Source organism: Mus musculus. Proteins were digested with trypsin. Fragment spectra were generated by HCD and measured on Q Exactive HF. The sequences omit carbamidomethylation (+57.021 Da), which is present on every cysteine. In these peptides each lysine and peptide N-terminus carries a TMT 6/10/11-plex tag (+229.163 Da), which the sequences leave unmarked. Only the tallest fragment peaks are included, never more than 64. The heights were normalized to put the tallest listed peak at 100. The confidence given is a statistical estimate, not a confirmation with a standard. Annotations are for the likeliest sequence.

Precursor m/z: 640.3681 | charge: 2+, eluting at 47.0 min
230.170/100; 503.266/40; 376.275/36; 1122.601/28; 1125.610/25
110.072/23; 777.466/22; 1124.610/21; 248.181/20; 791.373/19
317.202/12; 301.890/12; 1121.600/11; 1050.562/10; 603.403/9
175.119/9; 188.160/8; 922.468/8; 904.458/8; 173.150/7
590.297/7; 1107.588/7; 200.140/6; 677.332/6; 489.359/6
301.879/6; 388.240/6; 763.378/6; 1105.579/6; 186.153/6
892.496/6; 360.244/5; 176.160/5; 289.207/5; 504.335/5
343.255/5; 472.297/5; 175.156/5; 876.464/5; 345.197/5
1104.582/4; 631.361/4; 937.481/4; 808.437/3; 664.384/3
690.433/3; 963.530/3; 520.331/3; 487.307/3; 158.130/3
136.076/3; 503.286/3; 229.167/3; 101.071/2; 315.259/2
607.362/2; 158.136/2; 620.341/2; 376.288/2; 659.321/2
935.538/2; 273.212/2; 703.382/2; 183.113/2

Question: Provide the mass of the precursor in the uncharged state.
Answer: It is 1278.722 Da, since (m/z − 1.00728) × 2 gives that value.

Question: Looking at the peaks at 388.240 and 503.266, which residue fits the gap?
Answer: Peak-to-peak difference 115.026; matches aspartate (D), residue mass 115.027.

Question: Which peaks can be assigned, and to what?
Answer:
376.275  y1
489.359  y2
603.403  y3
690.433  y4
777.466  y5
892.496  y6
963.530  y7
317.202  b1
388.240  b2
503.266  b3
590.297  b4
677.332  b5
791.373  b6
904.458  b7
659.321  b5-H2O
289.207  a1
360.244  a2
763.378  a6
876.464  a7
631.361  prec-H2O++
230.170  cleaved tag

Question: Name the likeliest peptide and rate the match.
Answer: {"SADSSNLK": "firm, 99%"}

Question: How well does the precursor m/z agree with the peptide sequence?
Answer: The expected m/z is 640.3665, making the error +2.4 ppm.